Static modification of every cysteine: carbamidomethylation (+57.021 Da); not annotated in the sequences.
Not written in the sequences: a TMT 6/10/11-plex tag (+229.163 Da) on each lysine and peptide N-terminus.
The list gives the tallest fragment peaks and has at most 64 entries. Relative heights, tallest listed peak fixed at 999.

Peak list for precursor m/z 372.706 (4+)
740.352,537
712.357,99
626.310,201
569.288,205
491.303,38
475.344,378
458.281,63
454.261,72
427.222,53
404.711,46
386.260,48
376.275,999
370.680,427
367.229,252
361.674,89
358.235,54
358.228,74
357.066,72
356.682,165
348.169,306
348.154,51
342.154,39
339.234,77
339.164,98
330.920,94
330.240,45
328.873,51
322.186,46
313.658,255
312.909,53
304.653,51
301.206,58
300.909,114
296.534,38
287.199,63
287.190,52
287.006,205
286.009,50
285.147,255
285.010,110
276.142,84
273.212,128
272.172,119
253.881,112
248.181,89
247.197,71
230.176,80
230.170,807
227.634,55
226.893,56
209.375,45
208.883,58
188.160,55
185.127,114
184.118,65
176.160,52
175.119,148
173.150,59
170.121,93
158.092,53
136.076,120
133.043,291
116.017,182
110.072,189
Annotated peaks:
mz,ion
376.275,y1 +K
475.344,y2 +V
367.229,b1 +H
184.118,b1^2
454.261,b2 +S
227.634,b2^2
569.288,b3 +D
285.147,b3^2
626.310,b4 +G
313.658,b4^2
740.352,b5 +N
370.680,b5^2
427.222,b6^2 +L
276.142,b3-H2O^2
304.653,b4-H2O^2
361.674,b5-H2O^2
339.234,a1
712.357,a5
110.072,imm(H)
133.043,imm(C(cam))
230.170,intact tag
Assignment: HSDGNLCVK
Probability correct: 99%
Modifications: only the fixed ones; Calculated monoisotopic mass: 1486.7968 Da; Backbone bonds with an ion: 8 of 8; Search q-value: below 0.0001; Protein: Signal recognition particle 9 kDa protein (SRP9, P49458); Stretches of unproven order: none

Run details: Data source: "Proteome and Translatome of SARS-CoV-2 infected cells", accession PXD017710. The specimen is from Homo sapiens. The sample: run type: fraction series; material: cells; fraction: 4. For digestion, trypsin was used. Instrument: Q Exactive HF; fragmentation: HCD.